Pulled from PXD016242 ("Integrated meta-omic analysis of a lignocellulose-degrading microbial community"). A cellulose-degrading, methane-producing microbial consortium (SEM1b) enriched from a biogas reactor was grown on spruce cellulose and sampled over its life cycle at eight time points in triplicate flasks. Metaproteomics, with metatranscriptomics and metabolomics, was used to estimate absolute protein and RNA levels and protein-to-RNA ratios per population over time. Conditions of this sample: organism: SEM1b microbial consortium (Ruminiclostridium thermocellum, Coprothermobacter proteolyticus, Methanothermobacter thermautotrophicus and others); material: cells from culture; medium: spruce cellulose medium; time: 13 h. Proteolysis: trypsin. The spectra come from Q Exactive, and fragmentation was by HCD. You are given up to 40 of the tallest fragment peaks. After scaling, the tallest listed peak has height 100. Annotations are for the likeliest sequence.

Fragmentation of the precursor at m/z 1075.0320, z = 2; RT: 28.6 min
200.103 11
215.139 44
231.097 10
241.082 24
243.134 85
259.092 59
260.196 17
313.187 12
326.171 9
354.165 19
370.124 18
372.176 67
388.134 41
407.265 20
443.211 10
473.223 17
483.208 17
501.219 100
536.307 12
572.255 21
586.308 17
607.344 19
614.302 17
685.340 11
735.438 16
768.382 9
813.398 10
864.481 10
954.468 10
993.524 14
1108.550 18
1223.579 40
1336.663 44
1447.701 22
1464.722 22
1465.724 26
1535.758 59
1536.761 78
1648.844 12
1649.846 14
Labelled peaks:
- int AQ, 200.103
- a2, 215.139
- int EE-CO, 231.097
- int EE-H2O, 241.082
- b2, 243.134
- int EE, 259.092
- y2, 260.196
- int IAQ, 313.187
- b3-H2O, 354.165
- int EEE-H2O, 370.124
- b3, 372.176
- int EEE, 388.134
- y3, 407.265
- int EEIA, 443.211
- a4, 473.223
- b4-H2O, 483.208
- b4, 501.219
- y4, 536.307
- a5, 586.308
- y5, 607.344
- b5, 614.302
- b6, 685.340
- y6, 735.438
- y13^2+, 768.382
- b7, 813.398
- y7, 864.481
- y8, 993.524
- y9, 1108.550
- y10, 1223.579
- y11, 1336.663
- y12-NH3, 1447.701
- y12, 1464.722
- y12 iso1, 1465.724
- y13, 1535.758
- y13 iso1, 1536.761
- y14, 1648.844
- y14 iso1, 1649.846
ID: IEEEIAQLDDEEKAEFLK
Confidence: 99%
Mods: none
Chemical formula: C94H149N21O36
Bonds covered: 15 of 17
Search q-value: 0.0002
Measured neutral mass: 2148.049 Da
Order not shown by the fragments: I1-E2, L17-K18